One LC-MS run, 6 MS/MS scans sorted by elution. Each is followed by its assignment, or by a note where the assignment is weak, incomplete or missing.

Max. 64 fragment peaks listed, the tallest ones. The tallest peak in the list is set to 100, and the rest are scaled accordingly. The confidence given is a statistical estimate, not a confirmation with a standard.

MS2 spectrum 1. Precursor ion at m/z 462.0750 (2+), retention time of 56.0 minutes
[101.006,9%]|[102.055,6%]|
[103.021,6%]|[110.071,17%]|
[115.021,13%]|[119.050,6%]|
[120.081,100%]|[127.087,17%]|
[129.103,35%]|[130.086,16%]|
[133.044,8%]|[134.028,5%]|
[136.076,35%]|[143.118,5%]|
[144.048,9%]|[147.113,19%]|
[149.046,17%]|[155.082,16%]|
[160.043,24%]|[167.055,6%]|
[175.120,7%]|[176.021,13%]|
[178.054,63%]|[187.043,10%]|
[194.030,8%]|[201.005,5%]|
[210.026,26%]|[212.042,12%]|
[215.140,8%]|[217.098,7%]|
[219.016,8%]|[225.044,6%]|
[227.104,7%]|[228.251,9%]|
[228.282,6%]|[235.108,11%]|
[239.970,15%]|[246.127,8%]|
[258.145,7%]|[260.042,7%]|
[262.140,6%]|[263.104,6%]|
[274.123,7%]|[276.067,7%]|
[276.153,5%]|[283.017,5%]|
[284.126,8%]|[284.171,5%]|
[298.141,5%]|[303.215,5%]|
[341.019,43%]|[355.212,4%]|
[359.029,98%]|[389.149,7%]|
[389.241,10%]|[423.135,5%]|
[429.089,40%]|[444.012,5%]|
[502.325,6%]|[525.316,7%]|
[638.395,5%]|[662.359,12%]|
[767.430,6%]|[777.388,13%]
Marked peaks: no assignments
Putative IDs: unknown
Precursor neutral mass: 922.135 Da

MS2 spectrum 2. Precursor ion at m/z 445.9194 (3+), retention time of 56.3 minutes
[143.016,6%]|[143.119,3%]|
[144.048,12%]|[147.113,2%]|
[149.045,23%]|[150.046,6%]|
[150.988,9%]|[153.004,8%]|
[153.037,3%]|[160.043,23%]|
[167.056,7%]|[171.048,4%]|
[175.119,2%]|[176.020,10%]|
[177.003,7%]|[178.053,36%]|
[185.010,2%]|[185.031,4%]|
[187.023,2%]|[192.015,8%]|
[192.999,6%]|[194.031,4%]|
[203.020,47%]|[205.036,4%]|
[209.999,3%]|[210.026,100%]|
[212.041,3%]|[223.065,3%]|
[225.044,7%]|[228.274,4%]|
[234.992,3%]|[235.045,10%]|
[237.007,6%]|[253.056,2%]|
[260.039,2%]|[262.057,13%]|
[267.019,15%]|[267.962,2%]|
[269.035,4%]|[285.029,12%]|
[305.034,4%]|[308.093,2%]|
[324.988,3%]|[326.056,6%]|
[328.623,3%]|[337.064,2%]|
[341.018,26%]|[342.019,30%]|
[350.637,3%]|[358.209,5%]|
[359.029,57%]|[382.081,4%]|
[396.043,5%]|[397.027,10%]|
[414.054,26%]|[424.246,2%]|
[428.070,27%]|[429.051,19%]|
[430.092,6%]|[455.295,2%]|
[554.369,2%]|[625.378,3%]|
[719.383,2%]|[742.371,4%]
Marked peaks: no assignments
Putative IDs: no confident match
Precursor neutral mass: 1334.736 Da

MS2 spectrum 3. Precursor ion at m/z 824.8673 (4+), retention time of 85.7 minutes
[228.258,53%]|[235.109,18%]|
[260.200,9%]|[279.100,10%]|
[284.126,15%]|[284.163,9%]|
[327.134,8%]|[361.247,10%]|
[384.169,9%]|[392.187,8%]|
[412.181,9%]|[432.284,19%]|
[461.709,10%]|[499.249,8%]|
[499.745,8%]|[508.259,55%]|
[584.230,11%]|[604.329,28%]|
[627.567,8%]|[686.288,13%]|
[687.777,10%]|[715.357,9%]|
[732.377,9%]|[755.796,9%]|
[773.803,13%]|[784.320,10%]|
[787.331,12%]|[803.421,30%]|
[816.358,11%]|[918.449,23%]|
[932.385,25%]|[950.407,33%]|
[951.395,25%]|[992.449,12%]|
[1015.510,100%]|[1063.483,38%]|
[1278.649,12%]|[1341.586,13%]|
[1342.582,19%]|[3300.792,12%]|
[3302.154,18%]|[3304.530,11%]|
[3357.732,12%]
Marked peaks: no assignments
Putative IDs: unassigned
Precursor neutral mass: 3295.440 Da

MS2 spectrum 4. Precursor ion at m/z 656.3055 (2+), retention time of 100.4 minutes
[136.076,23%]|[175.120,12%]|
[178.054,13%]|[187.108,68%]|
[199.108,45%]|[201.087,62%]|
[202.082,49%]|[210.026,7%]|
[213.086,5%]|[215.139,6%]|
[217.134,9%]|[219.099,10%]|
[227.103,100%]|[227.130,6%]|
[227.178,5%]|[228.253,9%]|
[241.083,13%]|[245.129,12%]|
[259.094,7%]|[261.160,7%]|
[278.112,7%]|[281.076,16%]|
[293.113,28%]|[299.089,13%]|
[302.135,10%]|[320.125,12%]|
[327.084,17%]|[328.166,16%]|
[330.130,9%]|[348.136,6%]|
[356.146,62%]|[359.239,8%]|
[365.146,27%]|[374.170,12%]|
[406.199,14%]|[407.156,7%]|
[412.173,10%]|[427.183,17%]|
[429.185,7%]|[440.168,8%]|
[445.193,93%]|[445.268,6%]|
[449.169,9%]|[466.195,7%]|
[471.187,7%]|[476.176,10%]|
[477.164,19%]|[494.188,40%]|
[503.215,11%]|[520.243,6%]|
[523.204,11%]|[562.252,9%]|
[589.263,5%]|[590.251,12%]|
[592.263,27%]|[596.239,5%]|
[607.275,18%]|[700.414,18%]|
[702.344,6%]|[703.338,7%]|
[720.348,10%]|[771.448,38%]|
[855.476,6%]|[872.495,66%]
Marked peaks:
ion	m/z
y2	219.099
y3	348.136
y4	445.193
y5	592.263
b2	202.082
b3	365.146
b4	494.188
b5	607.275
y2-H2O	201.087
y3-H2O	330.130
y4-H2O	427.183
b4-H2O	476.176
b4-NH3	477.164
b5-H2O	589.263
b5-NH3	590.251
b6-H2O	702.344
a4	466.195
internal PEE	356.146
internal FPE	374.170
internal YEI	406.199
internal NYE	407.156
internal FPEE	503.215
internal NYEI	520.243
Y immonium	136.076
Putative IDs: {"SNYEILFPEEA": 0.90}
Elemental formula: C60H86N12O21; Precursor mass error: -5.0 ppm; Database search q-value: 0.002; Precursor neutral mass: 1310.596 Da

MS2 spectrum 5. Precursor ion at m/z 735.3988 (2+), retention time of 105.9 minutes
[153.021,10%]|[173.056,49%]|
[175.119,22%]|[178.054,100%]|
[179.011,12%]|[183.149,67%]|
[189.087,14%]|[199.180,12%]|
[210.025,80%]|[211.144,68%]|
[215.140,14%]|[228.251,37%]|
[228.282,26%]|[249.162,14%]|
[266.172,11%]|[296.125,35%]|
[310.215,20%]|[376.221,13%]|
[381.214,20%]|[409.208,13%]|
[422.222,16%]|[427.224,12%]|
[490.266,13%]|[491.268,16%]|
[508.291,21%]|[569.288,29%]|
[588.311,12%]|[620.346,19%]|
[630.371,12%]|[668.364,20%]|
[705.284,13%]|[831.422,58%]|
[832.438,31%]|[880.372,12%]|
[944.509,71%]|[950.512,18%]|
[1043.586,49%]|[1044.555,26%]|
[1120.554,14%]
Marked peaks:
ion	m/z
y4	422.222
y5	569.288
y6	668.364
y7	831.422
y8	944.509
y9	1043.586
b4	427.224
b3-H2O	296.125
b4-H2O	409.208
a2	189.087
internal PLV	310.215
internal VLY	376.221
Putative IDs: {"ESPLVLYVFSTSK": 0.99}
Elemental formula: C69H108N14O21; Precursor mass error: +1.2 ppm; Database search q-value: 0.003; Precursor neutral mass: 1468.783 Da

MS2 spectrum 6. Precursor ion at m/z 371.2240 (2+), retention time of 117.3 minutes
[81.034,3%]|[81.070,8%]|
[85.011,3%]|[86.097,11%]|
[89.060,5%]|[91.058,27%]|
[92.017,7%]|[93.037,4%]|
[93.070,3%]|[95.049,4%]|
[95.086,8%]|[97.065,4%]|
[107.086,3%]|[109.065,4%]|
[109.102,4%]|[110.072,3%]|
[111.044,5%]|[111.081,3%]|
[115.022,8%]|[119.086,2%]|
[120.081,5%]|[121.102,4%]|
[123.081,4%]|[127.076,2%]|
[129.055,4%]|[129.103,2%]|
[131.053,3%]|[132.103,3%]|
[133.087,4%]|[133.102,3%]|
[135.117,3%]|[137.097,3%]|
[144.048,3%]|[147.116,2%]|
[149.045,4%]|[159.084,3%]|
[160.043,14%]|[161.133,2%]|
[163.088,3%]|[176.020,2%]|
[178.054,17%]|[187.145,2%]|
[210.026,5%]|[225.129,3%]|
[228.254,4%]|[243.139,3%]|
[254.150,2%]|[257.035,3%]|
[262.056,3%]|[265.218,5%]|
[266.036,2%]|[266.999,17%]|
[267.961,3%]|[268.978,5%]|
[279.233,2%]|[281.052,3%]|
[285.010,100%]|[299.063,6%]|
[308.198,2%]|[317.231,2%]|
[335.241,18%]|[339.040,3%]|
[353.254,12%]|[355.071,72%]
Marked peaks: no assignments
Putative IDs: none found
Precursor neutral mass: 740.433 Da

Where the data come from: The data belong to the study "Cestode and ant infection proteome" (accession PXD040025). Species of origin: Temnothorax nylanderi. The study asks how the cestode Anomotaenia brevis changes its ant intermediate host Temnothorax nylanderi, which lives longer and changes behaviour and colour when infected. Haemolymph proteomes of infected ants and uninfected ants were compared to find parasite-secreted proteins and shifts in host proteins. Haemolymph in ammonium bicarbonate, reduced (DTT), alkylated (iodoacetamide), LysC/trypsin digested, C18 StageTip; nanoLC 50 cm C18, 90 min gradient, Orbitrap Exploris 480 Top20 DDA with HCD. Protein cleavage by trypsin. These are HCD spectra.